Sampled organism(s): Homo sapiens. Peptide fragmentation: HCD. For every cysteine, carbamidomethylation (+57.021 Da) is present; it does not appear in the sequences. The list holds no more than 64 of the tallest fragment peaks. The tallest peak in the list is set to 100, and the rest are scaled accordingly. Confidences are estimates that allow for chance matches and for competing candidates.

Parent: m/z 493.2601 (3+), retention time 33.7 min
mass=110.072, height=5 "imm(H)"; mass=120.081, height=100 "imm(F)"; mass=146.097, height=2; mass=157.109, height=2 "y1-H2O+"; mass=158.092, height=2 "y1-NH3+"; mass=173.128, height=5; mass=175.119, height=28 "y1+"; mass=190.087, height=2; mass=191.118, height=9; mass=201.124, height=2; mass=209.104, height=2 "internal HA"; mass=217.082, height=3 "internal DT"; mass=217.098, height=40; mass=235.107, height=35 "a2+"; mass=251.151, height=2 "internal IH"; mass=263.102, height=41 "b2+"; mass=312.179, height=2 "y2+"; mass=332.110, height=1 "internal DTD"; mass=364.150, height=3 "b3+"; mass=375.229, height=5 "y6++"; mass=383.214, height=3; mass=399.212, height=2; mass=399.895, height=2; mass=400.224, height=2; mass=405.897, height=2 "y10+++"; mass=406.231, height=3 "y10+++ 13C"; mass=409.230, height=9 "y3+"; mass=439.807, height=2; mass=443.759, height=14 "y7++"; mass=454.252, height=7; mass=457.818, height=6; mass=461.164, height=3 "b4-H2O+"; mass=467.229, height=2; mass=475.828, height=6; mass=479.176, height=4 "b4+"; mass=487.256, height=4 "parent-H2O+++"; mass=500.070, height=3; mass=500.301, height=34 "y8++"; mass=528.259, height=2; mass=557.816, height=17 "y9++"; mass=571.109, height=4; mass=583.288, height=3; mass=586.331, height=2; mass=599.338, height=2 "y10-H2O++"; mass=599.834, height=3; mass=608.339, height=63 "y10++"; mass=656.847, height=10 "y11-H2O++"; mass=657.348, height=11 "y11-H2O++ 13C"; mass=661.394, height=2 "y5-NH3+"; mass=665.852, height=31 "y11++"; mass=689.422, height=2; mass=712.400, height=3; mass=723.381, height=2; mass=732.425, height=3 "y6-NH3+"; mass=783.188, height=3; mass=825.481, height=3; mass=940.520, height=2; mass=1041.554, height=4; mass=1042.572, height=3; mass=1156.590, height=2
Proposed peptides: {"FDTDIHALRPHR": "99%"}
Calculated mass: 1476.7586 Da; Intensity explained: 77%; Bond coverage: 9 of 11; Protein: Histidine ammonia-lyase (HAL, P42357); Protein positions: 348-359; Order not shown by the fragments: A7-R9